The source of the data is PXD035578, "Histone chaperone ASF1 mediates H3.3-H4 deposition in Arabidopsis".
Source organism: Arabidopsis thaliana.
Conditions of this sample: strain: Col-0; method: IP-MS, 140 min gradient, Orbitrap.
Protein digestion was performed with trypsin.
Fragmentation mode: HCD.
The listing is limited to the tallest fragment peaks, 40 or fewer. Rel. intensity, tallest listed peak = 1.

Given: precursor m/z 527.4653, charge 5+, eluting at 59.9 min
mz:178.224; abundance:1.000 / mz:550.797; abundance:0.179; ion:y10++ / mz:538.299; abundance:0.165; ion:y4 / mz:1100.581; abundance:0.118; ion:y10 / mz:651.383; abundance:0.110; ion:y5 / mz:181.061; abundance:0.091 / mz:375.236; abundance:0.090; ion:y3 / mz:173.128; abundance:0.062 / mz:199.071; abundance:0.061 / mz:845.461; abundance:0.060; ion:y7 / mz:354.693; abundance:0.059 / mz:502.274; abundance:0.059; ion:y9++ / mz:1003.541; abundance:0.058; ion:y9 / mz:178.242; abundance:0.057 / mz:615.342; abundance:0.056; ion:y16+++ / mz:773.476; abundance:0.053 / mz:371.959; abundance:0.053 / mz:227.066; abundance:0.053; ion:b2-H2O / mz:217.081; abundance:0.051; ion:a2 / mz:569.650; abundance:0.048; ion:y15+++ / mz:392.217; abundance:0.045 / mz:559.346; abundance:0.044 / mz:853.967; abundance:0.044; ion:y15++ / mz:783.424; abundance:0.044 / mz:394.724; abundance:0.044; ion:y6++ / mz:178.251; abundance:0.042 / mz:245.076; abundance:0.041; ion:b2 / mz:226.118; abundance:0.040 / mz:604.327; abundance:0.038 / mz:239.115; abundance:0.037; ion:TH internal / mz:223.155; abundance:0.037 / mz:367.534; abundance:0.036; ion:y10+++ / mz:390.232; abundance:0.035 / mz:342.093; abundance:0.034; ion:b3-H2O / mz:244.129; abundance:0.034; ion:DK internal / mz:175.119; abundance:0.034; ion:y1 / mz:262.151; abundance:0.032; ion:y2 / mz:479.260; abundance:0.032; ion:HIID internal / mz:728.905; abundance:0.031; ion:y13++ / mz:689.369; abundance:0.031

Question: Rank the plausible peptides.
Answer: {"EDDESITHHIIDKPSAGHLYLSR": 0.99}

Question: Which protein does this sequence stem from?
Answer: Pescadillo homolog (PES, Q9LYK7), residues 375 to 397 (other genes whose proteins hold it: 2).

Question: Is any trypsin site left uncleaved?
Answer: Count: 0.

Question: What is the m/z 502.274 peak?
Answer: mz=502.274; ion=y9++; description=the last 9 residues (SAGHLYLSR), charge 2+

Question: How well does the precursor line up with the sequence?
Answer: By calculation the m/z is 527.4649, which means an error of +0.7 ppm.